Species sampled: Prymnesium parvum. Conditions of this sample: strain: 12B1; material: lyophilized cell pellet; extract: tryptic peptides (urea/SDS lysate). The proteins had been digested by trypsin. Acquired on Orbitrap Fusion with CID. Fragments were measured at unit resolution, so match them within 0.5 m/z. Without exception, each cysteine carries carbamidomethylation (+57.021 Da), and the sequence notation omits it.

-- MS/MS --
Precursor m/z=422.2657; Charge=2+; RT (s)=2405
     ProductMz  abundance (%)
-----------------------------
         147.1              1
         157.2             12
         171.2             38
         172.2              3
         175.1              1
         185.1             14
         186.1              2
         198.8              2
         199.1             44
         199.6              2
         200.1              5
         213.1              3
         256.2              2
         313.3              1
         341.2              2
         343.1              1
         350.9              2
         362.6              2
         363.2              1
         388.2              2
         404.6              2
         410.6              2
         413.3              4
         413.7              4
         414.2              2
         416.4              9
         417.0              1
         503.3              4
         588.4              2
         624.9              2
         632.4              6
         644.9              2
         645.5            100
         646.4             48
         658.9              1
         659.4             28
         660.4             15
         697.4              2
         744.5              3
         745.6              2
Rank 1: VVGSILQK [confident, 99%]
Precursor error: -6.8 ppm | Intensity explained: 64% | Bond coverage: 4 of 7 | Residues the ladder does not order: S4-Q7
Peak assignments: 147.1 (y1), 171.2 (a2), 199.1 (b2), 413.3 (prec-H2O++), 588.4 (y5), 645.5 (y6), 646.4 (y6 isotope), 697.4 (b7), 744.5 (y7)